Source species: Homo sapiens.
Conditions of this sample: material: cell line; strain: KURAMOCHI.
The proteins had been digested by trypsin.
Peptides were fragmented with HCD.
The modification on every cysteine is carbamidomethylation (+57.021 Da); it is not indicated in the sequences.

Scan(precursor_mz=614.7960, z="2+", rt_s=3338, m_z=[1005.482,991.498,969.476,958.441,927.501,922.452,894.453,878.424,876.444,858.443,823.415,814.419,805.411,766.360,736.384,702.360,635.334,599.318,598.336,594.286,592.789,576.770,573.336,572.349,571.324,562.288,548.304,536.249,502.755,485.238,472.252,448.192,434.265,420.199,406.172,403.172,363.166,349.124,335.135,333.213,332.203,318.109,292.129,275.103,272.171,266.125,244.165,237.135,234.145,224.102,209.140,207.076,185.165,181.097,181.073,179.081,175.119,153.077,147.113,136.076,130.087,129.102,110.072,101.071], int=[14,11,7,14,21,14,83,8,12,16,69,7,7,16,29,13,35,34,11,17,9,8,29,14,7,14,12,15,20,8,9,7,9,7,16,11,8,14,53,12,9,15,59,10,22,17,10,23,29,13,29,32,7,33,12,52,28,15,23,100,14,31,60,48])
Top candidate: [+43.0058]-YQASTSNTVSK (firm)
Mods: carbamylation on the N-terminus; Monoisotopic mass: 1227.5731 Da; Precursor mass error: +3.5 ppm; Intensity explained: 51%; Residues whose order the peaks leave open: none
Annotated peaks:
* 136.076 = immonium Y
* 894.453 = y9+
* 823.415 = y8+
* 335.135 = b2+
* 179.081 = a1+
* 101.071 = immonium Q
* 635.334 = y6+
* 207.076 = b1+
* 129.102 = y1-H2O+
* 234.145 = y2+
* 736.384 = y7+
* 147.113 = y1+
* 502.755 = y10-H2O++
* 406.172 = b3+
* 318.109 = b2-NH3+
* 130.087 = y1-NH3+
* 1005.482 = y10-NH3+
* 333.213 = y3+
* 876.444 = y9-H2O+
* 548.304 = y5+
* 434.265 = y4+
* 805.411 = y8-H2O+